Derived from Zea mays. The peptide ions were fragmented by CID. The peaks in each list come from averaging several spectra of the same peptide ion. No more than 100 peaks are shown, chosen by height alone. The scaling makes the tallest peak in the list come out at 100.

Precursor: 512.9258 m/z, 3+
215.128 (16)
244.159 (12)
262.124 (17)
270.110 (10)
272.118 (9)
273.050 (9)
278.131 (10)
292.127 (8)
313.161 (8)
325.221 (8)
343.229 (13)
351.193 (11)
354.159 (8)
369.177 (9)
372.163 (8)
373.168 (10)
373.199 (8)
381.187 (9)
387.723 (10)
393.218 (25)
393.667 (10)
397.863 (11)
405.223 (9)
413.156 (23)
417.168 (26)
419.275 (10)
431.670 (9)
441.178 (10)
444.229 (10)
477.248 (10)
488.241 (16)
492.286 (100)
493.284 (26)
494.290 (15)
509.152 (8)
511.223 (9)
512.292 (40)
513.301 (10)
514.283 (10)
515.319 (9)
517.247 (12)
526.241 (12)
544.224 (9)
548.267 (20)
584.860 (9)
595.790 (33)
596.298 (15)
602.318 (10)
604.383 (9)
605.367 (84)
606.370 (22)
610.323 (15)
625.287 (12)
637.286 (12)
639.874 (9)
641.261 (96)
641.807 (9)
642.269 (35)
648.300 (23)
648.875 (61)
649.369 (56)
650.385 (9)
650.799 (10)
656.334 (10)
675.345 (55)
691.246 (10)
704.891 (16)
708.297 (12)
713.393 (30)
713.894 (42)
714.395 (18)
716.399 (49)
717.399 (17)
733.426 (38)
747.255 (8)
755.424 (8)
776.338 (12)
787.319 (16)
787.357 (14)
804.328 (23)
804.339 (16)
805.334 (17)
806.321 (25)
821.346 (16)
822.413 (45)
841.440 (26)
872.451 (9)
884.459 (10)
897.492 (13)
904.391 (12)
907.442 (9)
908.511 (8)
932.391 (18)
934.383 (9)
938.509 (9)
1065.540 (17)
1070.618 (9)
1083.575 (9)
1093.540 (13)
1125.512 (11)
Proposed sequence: SHMGLDYQIVFAR, 99%
Mods: none | Formula: C69H105N19O19S | Calculated mass: 1535.7555 Da | Bond coverage: 7 of 12 | Order not shown by the fragments: S1-G4, F11-R13
Peak identities: 393.22: y(3); 393.67: b(7)-H2O^2+; 413.16: b(4); 417.17: MGLD internal; 492.29: y(4); 493.28: y(4) M+1; 494.29: y(4) M+2; 526.24: b(5); 605.37: y(5); 606.37: y(5) M+1; 637.29: b(11)-H2O^2+; 641.26: b(6); 642.27: b(6) M+1; 716.40: y(6)-NH3; 717.40: y(6)-NH3 M+1; 733.43: y(6); 776.34: a(7); 804.33: b(7); 805.33: b(7) M+1; 904.39: a(8); 932.39: b(8)